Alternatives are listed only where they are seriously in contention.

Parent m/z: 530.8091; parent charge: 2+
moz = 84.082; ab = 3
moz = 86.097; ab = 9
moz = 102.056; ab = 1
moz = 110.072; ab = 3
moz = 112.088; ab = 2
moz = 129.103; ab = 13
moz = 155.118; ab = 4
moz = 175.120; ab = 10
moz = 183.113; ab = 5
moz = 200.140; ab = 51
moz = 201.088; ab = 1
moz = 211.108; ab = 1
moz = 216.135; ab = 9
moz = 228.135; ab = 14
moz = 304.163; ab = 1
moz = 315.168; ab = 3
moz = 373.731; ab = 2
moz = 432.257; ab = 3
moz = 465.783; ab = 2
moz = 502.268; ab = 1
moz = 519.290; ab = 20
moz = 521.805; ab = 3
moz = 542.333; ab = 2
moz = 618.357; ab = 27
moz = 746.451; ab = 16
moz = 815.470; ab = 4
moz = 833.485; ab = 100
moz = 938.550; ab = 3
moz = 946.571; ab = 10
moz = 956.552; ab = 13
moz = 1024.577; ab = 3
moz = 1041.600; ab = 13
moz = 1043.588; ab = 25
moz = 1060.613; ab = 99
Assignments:
833.485 → y7
1060.613 → precursor
200.140 → a2
618.357 → y5
519.290 → y4
746.451 → y6
228.135 → b2
175.120 → y1
946.571 → y8
216.135 → internal SK
86.097 → imm L/I
815.470 → y7-H2O
521.805 → precursor-H2O++
432.257 → y3
315.168 → b3
84.082 → imm K-NH3
542.333 → b5
373.731 → y6++
112.088 → imm R-NH3
304.163 → y2
102.056 → imm E
211.108 → b2-NH3
502.268 → y4-NH3
Rank 1: NISKVSKER
Match probability: 0.99
Lower-ranked matches: none in contention
Chemical formula: C44H81N15O15
Calculated mass: 1059.6037 Da
Error: -0.0 ppm
Intensity explained: 82%
Protein match: Probable helicase senataxin (SETX, Q7Z333)
Neutral mass: 1059.604 Da

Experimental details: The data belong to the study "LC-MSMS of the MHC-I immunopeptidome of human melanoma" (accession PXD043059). The sample was prepared from Homo sapiens. Sample details: extract: MHC class I immunoprecipitated peptides. The peptides under study were measured in the absence of a protease digestion step. Measured on orbitrap.